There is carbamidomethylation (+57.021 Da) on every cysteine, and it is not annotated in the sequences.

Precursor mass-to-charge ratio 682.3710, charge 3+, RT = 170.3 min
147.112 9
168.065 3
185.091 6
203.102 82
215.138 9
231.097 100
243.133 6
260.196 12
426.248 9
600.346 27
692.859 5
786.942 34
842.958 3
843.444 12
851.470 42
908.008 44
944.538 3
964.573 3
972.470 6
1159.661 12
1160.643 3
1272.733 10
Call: TEIEGSGVLSKEDIVEVLK (confidence 90%)
PTMs: none
Chemical formula: C89H153N21O33
Monoisotopic mass: 2044.0940 Da
Precursor mass error: -1.4 ppm
Intensity explained: 83%
Bond coverage: 7 of 18
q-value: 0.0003
Protein's organism: Pseudomonas putida
Fragment ions: {"y1": 147.112, "y2": 260.196, "y10": 1159.661, "y11": 1272.733, "y15^2": 786.942, "y16^2": 851.470, "y17^2": 908.008, "b2": 231.097, "y16-17^2": 842.958, "a2": 203.102, "int EI-28": 215.138, "int EI": 243.133}

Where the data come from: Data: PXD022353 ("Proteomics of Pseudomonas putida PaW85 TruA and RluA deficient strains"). The sample originates from Pseudomonas putida KT2440. Sample details: strain: PaW85 (KT2440 isogenic); material: whole cells; genotype: wild type; medium: M9 glucose + casamino acids; time: mid-log phase. The digestion used trypsin. MS instrument: LTQ Orbitrap XL.